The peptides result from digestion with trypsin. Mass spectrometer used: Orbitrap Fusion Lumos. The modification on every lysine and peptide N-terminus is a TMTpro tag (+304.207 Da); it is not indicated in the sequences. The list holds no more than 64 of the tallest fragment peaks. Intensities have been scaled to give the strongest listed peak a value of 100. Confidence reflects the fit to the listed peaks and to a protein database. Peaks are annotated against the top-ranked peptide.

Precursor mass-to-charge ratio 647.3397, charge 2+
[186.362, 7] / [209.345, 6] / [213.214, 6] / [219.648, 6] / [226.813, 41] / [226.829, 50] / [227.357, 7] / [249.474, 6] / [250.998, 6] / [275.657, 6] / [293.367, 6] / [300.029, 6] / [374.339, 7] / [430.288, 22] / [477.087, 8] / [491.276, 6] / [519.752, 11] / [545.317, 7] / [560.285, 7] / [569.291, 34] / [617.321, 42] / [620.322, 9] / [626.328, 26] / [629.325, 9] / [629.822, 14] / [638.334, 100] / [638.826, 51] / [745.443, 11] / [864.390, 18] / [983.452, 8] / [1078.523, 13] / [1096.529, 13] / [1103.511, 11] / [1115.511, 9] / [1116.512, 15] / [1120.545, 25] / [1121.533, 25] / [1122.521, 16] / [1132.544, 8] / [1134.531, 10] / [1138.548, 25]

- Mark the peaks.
  * 430.288 = y3
* 491.276 = b2
* 545.317 = y4
* 560.285 = b7^2
* 620.322 = b3
* 638.334 = prec-H2O^2
* 638.826 = prec-NH3^2
* 864.390 = b5

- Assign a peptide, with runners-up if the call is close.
  - GEEEDRVR: 0.98

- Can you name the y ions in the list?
  y3 and y4.

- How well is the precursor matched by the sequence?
  That is an error of +0.2 ppm, since the calculated m/z is 647.3395.

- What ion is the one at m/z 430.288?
  The ion observed at m/z 430.288 is y3. It represents the last 3 residues (RVR), charge 1+.

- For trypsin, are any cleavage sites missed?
  Number missed: 1, directly after R6.